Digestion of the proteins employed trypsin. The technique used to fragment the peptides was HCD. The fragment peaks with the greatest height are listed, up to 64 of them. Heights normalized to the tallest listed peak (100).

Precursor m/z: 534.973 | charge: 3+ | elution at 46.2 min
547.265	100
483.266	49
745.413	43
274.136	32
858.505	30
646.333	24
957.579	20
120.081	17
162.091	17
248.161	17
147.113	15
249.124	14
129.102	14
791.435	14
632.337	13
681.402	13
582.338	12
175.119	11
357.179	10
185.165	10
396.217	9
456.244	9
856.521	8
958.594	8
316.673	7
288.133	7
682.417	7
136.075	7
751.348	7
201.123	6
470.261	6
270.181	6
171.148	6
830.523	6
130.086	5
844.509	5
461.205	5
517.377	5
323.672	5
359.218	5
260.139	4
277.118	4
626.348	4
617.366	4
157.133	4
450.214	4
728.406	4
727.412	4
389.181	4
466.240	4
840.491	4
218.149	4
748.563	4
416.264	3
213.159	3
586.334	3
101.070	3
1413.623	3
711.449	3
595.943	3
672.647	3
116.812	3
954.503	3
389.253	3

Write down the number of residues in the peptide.
Peptide length = 13 residues.

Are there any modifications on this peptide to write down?
Yes (oxidation on M11).

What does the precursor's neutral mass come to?
1601.897 Da, i.e. (m/z − 1.00728) × 3.

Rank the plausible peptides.
FKLQDLLVVPM(ox)QR
Est. probability: 0.99

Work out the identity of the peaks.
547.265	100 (y(4))
483.266	49 (y(4)-CH4SO)
745.413	43 (b(6))
274.136	32 (y(4)(2+))
858.505	30 (b(7))
646.333	24 (y(5))
957.579	20 (b(8))
120.081	17 (F immonium)
162.091	17 (none)
248.161	17 (none)
147.113	15 (none)
249.124	14 (none)
129.102	14 (none)
791.435	14 (none)
632.337	13 (b(5))
681.402	13 (y(6)-CH4SO)
582.338	12 (y(5)-CH4SO)
175.119	11 (y(1))
357.179	10 (none)
185.165	10 (internal-LV-CO)
396.217	9 (none)
456.244	9 (none)
856.521	8 (none)
958.594	8 (none)
316.673	7 (b(5)(2+))
288.133	7 (none)
682.417	7 (none)
136.075	7 (none)
751.348	7 (none)
201.123	6 (none)
470.261	6 (internal-LQDL)
270.181	6 (none)
171.148	6 (none)
830.523	6 (none)
130.086	5 (none)
844.509	5 (none)
461.205	5 (none)
517.377	5 (none)
323.672	5 (y(5)(2+))
359.218	5 (none)
260.139	4 (none)
277.118	4 (none)
626.348	4 (none)
617.366	4 (none)
157.133	4 (none)
450.214	4 (y(3))
728.406	4 (b(6)-NH3)
727.412	4 (b(6)-H2O)
389.181	4 (none)
466.240	4 (none)
840.491	4 (b(7)-H2O)
218.149	4 (none)
748.563	4 (none)
416.264	3 (none)
213.159	3 (internal-LV)
586.334	3 (none)
101.070	3 (Q immonium)
1413.623	3 (none)
711.449	3 (none)
595.943	3 (none)
672.647	3 (none)
116.812	3 (none)
954.503	3 (none)
389.253	3 (b(3))